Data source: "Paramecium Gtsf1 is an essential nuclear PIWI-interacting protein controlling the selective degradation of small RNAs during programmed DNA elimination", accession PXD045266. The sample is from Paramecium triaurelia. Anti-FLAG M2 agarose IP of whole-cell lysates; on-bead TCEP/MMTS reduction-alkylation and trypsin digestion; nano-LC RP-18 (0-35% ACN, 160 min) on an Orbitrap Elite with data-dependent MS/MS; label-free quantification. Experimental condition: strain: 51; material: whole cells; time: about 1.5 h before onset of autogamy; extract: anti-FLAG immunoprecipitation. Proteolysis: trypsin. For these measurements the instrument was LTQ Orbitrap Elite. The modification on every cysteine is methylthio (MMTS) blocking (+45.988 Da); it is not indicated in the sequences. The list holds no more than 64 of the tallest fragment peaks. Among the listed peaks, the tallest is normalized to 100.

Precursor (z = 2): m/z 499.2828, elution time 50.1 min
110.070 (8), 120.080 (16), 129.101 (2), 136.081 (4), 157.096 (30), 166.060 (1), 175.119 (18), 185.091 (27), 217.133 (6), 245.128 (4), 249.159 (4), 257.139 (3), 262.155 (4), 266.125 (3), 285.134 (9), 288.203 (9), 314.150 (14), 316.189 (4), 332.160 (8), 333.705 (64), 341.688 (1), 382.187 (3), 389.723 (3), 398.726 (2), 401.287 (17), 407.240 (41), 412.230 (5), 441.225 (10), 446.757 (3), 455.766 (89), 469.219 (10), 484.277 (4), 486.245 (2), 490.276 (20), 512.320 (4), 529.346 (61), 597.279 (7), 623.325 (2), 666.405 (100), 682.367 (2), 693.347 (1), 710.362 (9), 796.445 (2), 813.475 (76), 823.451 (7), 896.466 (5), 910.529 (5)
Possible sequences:
#1 SPFHQLIR | secure
Calculated monoisotopic mass: 996.5505 Da
Precursor error: +0.5 ppm
Intensity explained: 95%
Bond coverage: 7 of 7
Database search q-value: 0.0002
Stretches of unproven order: none
Marked peaks: 175.12 y1, 288.20 y2, 401.29 y3, 529.35 y4, 666.41 y5, 333.71 y5^2, 813.48 y6, 407.24 y6^2, 910.53 y7, 455.77 y7^2, 185.09 b2, 332.16 b3, 469.22 b4, 597.28 b5, 710.36 b6, 823.45 b7, 412.23 b7^2, 512.32 y4-17, 796.45 y6-17, 398.73 y6-17^2, 314.15 b3-18, 157.10 a2, 441.23 a4, 682.37 a6, 490.28 precursor-18^2, 217.13 int. PF-28, 245.13 int. PF, 257.14 int. FH-28, 266.13 int. HQ, 285.13 int. FH, 382.19 int. PFH, 110.07 imm H, 120.08 imm F